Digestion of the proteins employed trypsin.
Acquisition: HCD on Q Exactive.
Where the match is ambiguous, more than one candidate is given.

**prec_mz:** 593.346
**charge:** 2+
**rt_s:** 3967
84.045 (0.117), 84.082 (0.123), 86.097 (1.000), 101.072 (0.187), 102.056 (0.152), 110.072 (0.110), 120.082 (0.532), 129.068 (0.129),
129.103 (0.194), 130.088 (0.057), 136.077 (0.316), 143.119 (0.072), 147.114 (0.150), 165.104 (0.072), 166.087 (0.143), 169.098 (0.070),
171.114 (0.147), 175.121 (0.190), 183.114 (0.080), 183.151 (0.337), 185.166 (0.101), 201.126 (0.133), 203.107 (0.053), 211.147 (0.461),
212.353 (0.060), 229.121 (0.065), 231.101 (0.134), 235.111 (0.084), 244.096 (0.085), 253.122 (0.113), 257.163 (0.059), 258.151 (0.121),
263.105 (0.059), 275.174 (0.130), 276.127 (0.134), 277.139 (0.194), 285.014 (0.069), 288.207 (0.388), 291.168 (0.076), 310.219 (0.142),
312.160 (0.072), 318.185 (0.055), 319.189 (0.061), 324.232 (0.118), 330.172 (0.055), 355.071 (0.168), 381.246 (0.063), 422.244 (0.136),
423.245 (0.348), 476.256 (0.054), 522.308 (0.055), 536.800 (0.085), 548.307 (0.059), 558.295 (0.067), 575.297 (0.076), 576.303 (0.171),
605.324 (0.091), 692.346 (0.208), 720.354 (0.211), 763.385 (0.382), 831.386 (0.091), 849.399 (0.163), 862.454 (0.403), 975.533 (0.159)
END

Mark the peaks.
175.121,y1
288.207,y2
692.346,y6
763.385,y7
862.454,y8
975.533,y9
536.800,y10++
211.147,b2
324.232,b3
183.151,a2
310.219,internal-PIV
86.097,imm L/I

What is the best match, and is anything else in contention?
LPIVAGTMDIR
Posterior probability: 99%
Next best: -

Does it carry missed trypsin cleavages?
It has none.